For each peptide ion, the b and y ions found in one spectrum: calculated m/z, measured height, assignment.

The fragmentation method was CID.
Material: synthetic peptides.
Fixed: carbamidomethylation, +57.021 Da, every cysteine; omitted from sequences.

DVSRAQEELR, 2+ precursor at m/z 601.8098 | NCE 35
175.119[3.0] "y1",
288.203[46.0] "y2",
417.246[11.0] "y3",
451.246[1.0] "y7(2+)",
458.236[4.0] "b4",
494.762[5.0] "y8(2+)",
529.273[3.0] "b5",
544.296[100.0] "y9(2+)",
546.288[4.0] "y4",
657.331[5.0] "b6",
674.347[5.0] "y5",
745.384[14.0] "y6",
786.374[15.0] "b7",
915.417[50.0] "b8",
1028.501[8.0] "b9"

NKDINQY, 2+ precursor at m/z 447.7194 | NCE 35
182.081[50.0] "y1",
243.145[34.0] "b2",
293.153[10.0] "b5(2+)",
310.140[17.0] "y2",
357.182[29.0] "b6(2+)",
358.172[18.0] "b3",
390.698[10.0] "y6(2+)",
424.183[89.0] "y3",
471.256[100.0] "b4",
537.267[2.0] "y4",
585.299[19.0] "b5",
652.294[60.0] "y5",
713.358[81.0] "b6",
780.389[1.0] "y6"

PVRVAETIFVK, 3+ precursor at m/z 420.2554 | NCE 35
147.113[14.0] "y1",
177.118[2.0] "b3(2+)",
197.128[5.0] "b2",
226.653[4.0] "b4(2+)",
246.181[9.0] "y2",
253.670[2.0] "y4(2+)",
262.171[19.0] "b5(2+)",
304.194[5.0] "y5(2+)",
326.692[39.0] "b6(2+)",
353.230[8.0] "b3",
368.716[16.0] "y6(2+)",
377.216[31.0] "b7(2+)",
393.250[45.0] "y3",
404.234[7.0] "y7(2+)",
433.758[12.0] "b8(2+)",
452.298[6.0] "b4",
453.768[3.0] "y8(2+)",
506.334[26.0] "y4",
507.293[23.0] "b9(2+)",
523.335[26.0] "b5",
531.819[37.0] "y9(2+)",
556.827[8.0] "b10(2+)",
581.353[100.0] "y10(2+)",
607.381[27.0] "y5",
652.378[20.0] "b6",
736.424[12.0] "y6",
753.425[17.0] "b7",
807.461[1.0] "y7",
866.509[17.0] "b8",
1013.578[10.0] "b9"

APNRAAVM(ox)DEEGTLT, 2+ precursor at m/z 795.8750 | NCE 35
391.219[1.5] "y4",
439.241[7.7] "b4",
510.278[9.2] "b5",
520.261[4.6] "y5",
581.315[15.4] "b6",
600.769[9.2] "b11(2+)",
629.280[7.7] "b12(2+)",
649.304[9.2] "y6",
654.809[1.5] "y12(2+)",
680.384[100.0] "b7",
711.830[1.5] "y13(2+)",
736.346[83.1] "b14(2+)",
760.357[4.6] "y14(2+)",
764.331[27.7] "y7",
827.419[20.0] "b8",
911.366[12.3] "y8",
942.446[15.4] "b9",
1010.435[7.7] "y9",
1071.489[15.4] "b10",
1081.472[1.5] "y10",
1200.531[21.5] "b11",
1257.553[7.7] "b12",
1358.600[12.3] "b13"

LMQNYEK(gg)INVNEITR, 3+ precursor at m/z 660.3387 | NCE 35
245.132[11.0] "b2",
259.650[2.0] "y4(2+)",
276.167[9.0] "y2",
316.672[2.0] "y5(2+)",
366.206[2.0] "y6(2+)",
373.190[9.0] "b3",
389.251[19.0] "y3",
423.227[9.0] "y7(2+)",
479.769[8.0] "y8(2+)",
487.233[8.0] "b4",
511.242[9.0] "b7(2+)",
518.293[16.0] "y4",
567.784[12.0] "b8(2+)",
600.838[21.0] "y9(2+)",
624.806[10.0] "b9(2+)",
632.336[88.0] "y5",
650.297[21.0] "b5",
665.360[7.0] "y10(2+)",
674.340[13.0] "b10(2+)",
731.405[35.0] "y6",
746.891[12.0] "y11(2+)",
779.339[26.0] "b6",
795.883[8.0] "b12(2+)",
803.913[22.0] "y12(2+)",
845.448[53.0] "y7",
852.425[5.0] "b13(2+)",
867.942[100.0] "y13(2+)",
902.949[4.0] "b14(2+)",
933.462[18.0] "y14(2+)",
958.532[11.0] "y8",
1021.477[7.0] "b7",
1134.561[7.0] "b8",
1248.604[2.0] "b9",
1347.673[1.0] "b10"

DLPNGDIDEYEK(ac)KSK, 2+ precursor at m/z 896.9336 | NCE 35
497.235[1.0] "b5",
532.345[3.0] "y4",
612.262[5.0] "b6",
661.388[2.0] "y5",
677.330[2.0] "y11(2+)",
725.346[2.0] "b7",
734.352[1.0] "y12(2+)",
782.878[100.0] "y13(2+)",
824.451[3.0] "y6",
839.420[37.0] "y14(2+)",
840.373[6.0] "b8",
953.494[7.0] "y7",
1068.521[6.0] "y8",
1181.605[6.0] "y9",
1296.632[2.0] "y10",
1353.653[2.0] "y11",
1467.696[1.0] "y12",
1564.749[2.0] "y13"

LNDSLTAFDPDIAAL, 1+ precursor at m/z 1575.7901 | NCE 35
543.277[2.0] "b5",
599.340[22.0] "y6",
644.325[2.0] "b6",
714.367[15.0] "y7",
715.362[8.0] "b7",
861.435[16.0] "y8",
862.430[16.0] "b8",
932.472[11.0] "y9",
977.457[70.0] "b9",
1033.520[15.0] "y10",
1146.604[6.0] "y11",
1189.537[16.0] "b11",
1233.636[5.0] "y12",
1302.621[91.0] "b12",
1348.663[3.0] "y13",
1373.658[84.0] "b13",
1444.695[100.0] "b14",
1462.706[1.0] "y14"